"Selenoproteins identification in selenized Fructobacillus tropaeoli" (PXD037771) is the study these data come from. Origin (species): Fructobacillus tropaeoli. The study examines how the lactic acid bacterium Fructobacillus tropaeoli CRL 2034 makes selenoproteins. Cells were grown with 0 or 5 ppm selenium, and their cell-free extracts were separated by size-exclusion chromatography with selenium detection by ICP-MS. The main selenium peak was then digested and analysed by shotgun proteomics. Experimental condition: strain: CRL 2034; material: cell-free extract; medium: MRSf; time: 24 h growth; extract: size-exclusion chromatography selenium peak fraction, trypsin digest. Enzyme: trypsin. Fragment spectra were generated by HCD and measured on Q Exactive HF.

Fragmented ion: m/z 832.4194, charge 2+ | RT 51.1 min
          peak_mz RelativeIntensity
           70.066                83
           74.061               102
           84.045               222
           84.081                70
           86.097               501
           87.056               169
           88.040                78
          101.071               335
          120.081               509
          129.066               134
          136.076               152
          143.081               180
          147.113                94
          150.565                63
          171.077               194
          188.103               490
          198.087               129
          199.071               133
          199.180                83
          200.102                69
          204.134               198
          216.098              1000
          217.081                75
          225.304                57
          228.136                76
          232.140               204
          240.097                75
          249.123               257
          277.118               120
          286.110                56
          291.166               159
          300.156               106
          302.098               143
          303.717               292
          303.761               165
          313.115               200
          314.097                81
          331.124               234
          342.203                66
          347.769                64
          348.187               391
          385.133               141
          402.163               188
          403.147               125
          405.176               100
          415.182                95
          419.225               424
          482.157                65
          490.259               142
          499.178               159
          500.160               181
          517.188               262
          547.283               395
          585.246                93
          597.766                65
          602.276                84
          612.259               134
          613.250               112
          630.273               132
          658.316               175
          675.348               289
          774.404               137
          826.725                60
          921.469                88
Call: NTDADLLFVQGAAGSGK (near certain)
PTMs: none | Precursor mass error: +1.8 ppm | Explained intensity: 78% | Precursor neutral mass: 1662.824 Da
Explained peaks: immonium T 74.06, immonium Q-NH3 84.05, immonium K-NH3 84.08, immonium L/I 86.10, a1+ 87.06, immonium D 88.04, immonium Q 101.07, immonium F 120.08, internal GA 129.07, internal AA 143.08, y1+ 147.11, a2+ 188.10, b2-H2O+ 198.09, b2-NH3+ 199.07, internal GAA 200.10, y2+ 204.13, b2+ 216.10, internal TD 217.08, internal VQ 228.14, y3+ 291.17, internal ADL 300.16, internal DAD 302.10, b3-H2O+ 313.12, b3-NH3+ 314.10, b3+ 331.12, internal DLL 342.20, y4+ 348.19, b4-NH3+ 385.13, b4+ 402.16, internal TDAD 403.15, internal DADL 415.18, y5+ 419.23, y6+ 490.26, b5-H2O+ 499.18, b5-NH3+ 500.16, b5+ 517.19, y7+ 547.28, a6+ 602.28, b6-H2O+ 612.26, b6-NH3+ 613.25, b6+ 630.27, y8-NH3+ 658.32, y9+ 774.40, y10+ 921.47